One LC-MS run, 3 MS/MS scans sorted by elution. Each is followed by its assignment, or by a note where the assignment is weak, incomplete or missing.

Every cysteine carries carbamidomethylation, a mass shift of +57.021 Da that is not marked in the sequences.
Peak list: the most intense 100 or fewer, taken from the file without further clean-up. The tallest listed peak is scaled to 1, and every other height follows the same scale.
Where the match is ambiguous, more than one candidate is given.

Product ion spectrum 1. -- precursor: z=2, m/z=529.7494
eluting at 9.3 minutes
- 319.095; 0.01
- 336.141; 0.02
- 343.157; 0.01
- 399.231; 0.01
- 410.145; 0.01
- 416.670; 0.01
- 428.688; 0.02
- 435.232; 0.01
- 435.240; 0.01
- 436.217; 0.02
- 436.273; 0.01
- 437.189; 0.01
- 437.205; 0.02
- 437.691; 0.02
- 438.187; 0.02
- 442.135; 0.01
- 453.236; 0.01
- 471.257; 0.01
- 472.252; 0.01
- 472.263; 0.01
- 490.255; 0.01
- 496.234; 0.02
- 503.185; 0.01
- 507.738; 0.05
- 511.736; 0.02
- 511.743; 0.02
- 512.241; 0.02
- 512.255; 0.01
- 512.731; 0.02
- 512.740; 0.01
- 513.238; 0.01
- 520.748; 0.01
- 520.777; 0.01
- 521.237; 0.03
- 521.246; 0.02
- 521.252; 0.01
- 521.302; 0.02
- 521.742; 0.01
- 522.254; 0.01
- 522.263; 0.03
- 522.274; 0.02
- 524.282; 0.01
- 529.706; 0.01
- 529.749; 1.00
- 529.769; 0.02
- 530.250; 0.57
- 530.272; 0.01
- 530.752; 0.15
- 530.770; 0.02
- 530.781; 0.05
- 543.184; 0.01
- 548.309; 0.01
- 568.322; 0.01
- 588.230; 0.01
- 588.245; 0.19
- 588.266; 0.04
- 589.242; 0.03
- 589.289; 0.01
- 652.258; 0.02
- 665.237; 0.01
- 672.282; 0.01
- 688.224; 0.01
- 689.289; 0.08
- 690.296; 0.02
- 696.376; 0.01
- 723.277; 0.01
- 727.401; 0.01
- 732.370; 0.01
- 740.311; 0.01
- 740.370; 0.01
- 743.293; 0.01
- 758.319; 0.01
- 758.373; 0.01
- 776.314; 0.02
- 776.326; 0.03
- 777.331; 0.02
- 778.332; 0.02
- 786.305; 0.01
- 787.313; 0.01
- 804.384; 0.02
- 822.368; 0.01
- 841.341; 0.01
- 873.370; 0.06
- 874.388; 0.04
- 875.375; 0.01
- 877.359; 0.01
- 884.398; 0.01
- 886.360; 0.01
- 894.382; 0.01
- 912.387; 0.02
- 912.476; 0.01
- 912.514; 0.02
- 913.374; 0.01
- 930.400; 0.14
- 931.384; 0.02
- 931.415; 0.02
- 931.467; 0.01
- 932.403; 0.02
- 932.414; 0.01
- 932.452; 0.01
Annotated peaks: 588.25: y4; 689.29: y5; 776.33: y6; 873.37: y7; 437.19: y7++; 930.40: y8; 471.26: b5; 912.39: b8; 336.14: y5-H2O++; 758.32: y6-H2O; 913.37: y8-NH3; 894.38: b8-H2O; 884.40: a8; 520.75: prec-H2O++; 521.24: prec-NH3++; 529.75: prec++; 442.14: internal-TPY[Phospho]; 543.18: internal-TPY[Phospho]T; 530.25: prec++ isotope; 530.75: prec++ 2nd isotope; 690.30: y5 isotope; 777.33: y6 isotope
Sequence: KGPSTPY[Phospho]TK
Confidence: 0.99
Explained intensity: 67%
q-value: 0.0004
Source protein: SWI/SNF complex subunit SMARCC2 (SMARCC2, Q8TAQ2)
Residues: 318-326
Taxon: Homo sapiens
Stretches of unproven order: P6-T8

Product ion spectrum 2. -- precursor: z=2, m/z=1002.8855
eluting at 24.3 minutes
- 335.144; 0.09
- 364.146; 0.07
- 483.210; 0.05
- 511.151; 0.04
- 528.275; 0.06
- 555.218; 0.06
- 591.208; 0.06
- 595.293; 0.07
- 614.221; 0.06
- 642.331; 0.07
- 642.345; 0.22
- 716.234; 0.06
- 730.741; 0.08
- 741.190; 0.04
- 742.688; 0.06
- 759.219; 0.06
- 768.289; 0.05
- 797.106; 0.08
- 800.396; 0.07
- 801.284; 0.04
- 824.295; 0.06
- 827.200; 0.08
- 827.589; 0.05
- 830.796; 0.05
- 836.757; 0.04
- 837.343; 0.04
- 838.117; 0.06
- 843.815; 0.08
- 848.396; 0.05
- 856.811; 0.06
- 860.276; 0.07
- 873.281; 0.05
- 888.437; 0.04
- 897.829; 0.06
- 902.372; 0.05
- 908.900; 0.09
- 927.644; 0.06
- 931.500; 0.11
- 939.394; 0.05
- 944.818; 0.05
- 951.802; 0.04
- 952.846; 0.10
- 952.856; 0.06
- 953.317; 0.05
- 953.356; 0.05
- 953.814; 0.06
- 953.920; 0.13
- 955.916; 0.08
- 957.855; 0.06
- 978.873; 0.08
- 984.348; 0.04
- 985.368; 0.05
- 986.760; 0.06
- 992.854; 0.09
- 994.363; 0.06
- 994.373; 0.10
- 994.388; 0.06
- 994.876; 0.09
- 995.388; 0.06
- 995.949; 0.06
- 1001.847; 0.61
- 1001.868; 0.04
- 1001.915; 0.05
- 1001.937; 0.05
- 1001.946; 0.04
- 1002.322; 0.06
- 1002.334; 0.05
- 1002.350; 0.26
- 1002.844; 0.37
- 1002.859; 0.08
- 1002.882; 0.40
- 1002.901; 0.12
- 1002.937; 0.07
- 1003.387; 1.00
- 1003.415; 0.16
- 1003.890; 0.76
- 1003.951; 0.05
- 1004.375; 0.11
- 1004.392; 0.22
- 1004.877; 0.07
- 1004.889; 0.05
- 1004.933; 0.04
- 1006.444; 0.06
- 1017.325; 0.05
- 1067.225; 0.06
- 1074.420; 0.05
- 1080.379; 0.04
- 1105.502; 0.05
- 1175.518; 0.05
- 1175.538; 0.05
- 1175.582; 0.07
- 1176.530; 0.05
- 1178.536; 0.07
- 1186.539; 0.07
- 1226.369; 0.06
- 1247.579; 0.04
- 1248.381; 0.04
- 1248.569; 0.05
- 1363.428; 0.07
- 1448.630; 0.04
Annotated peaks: 335.14: y2; 642.35: y5; 800.40: y7; 1175.54: y11; 1448.63: y14; 759.22: b7; 1363.43: b14; 741.19: b7-H2O; 994.37: prec-NH3++; 1002.88: prec++; 994.88: prec-NH3++ isotope
Sequence: GNSS[Phospho]MDSAAGCSGTPPICR
Confidence: 0.50
Runners-up: GNS[Phospho]SMDSAAGCSGTPPICR [0.30]; GNSSMDS[Phospho]AAGCSGTPPICR [0.10]
Positional isomers that this scan does not fully resolve.
Source protein: Neurofibromin (NF1, P21359)
Residues: 663-681
Taxon: Homo sapiens

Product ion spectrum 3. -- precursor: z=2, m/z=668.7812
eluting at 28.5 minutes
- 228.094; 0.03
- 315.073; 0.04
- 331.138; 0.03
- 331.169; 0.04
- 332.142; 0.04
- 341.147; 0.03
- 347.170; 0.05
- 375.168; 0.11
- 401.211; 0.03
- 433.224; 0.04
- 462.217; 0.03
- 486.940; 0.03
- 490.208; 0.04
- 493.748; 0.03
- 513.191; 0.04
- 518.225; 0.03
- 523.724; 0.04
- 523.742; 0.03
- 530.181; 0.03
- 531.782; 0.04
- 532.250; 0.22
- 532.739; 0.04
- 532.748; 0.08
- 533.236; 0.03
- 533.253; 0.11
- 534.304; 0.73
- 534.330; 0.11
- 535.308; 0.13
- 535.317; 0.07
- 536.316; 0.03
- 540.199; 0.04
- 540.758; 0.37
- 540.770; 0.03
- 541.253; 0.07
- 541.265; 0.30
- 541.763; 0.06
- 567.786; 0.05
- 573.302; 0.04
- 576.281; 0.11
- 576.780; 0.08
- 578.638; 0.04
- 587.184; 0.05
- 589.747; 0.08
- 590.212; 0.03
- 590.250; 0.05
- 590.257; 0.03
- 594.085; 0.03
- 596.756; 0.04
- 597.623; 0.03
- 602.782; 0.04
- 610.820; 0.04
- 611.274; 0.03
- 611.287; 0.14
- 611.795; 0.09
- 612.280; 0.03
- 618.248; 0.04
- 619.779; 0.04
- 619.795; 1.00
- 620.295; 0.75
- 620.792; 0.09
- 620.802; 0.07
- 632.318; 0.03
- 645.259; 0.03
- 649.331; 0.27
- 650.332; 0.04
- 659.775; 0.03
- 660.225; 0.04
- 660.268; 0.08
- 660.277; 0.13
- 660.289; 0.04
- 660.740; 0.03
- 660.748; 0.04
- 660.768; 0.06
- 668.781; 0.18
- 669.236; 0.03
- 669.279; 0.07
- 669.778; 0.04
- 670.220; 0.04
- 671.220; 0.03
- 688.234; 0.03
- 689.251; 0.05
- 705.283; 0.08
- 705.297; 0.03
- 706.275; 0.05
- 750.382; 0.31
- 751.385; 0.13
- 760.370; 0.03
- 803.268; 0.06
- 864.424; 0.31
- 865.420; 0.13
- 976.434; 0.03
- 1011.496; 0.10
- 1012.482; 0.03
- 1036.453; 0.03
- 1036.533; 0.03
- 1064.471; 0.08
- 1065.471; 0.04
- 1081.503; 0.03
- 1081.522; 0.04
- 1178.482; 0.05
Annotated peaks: 534.30: y4; 649.33: y5; 750.38: y6; 864.42: y7; 1011.50: y8; 1178.48: y9; 589.75: y9++; 587.18: b5; 688.23: b6; 803.27: b7; 540.76: y9-H3PO4++; 576.28: y10-H3PO4++; 228.09: b3-H3PO4; 375.17: b4-H3PO4; 590.26: b6-H3PO4; 705.28: b7-H3PO4; 1064.47: b10-H3PO4; 619.80: prec-H3PO4++; 659.78: prec-H2O++; 660.27: prec-NH3++; 668.78: prec++; 315.07: internal-S[Phospho]F; 535.31: y4 isotope; 536.32: y4 2nd isotope; 541.27: y9-H3PO4++ isotope; 541.76: y9-H3PO4++ 2nd isotope; 576.78: y10-H3PO4++ isotope; 590.25: y9++ isotope; 620.30: prec-H3PO4++ isotope; 620.79: prec-H3PO4++ 2nd isotope; 620.80: prec-H3PO4++ 2nd isotope; 650.33: y5 isotope; 669.28: prec++ isotope; 669.78: prec++ 2nd isotope; 751.39: y6 isotope; 865.42: y7 isotope; 1065.47: b10-H3PO4 isotope
Sequence: SAS[Phospho]FNTDPYVR
Confidence: 0.99
Explained intensity: 67%
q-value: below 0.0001
Source protein: Protein argonaute-2 (AGO2, Q9UKV8)
Residues: 385-395
Taxon: Homo sapiens
Stretches of unproven order: S1-A2, P8-R11

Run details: Sample from Homo sapiens. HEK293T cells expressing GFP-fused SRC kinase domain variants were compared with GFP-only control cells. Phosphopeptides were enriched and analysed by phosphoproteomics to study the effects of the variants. Recorded for this sample: strain: HEK293T; material: cell lysate; extract: TiO2 phosphopeptide enrichment. The peptides come from proteins digested with trypsin.